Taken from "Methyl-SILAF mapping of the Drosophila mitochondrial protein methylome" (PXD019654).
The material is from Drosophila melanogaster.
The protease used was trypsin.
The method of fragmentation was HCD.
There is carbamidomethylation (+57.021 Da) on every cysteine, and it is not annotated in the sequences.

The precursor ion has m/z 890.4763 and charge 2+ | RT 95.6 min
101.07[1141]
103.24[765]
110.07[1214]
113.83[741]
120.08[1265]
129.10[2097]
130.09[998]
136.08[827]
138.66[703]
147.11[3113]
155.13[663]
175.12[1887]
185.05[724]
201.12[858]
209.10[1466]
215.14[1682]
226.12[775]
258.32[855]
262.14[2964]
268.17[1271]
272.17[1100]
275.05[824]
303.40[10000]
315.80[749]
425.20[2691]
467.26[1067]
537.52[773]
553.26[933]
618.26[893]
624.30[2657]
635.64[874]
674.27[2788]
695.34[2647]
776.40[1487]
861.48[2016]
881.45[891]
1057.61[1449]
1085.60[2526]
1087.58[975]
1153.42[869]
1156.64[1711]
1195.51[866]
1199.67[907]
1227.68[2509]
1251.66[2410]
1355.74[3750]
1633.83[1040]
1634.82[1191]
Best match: FTREEIIPVAAQYDK
Conf.: near certain, 99%
PTMs: none
Molecular formula: C81H126N20O25
Share of listed intensity explained: 50%
Bonds covered: 7 of 14
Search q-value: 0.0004
Protein match: Medium-chain specific acyl-CoA dehydrogenase, mitochondrial (Mcad, Q9VSA3)
Species: Drosophila melanogaster
Neutral mass: 1778.938 Da
Order taken from the database: F1-I6, I7-V9
What each peak is: b12 = 1355.74 | y1 = 147.11 | y2 = 262.14 | y3 = 425.20 | y5 = 624.30 | y6 = 695.34 | b9 = 1085.60 | b11 = 1227.68 | y1-H2O = 129.10 | b10 = 1156.64 | b6 = 776.40 | a9 = 1057.61 | int(PVA) = 268.17 | immonium F = 120.08 | b14 M+1 = 1634.82 | immonium Q = 101.07 | int(PVAAQ) = 467.26 | b14 = 1633.83 | y1-NH3 = 130.09 | y4 = 553.26 | immonium Y = 136.08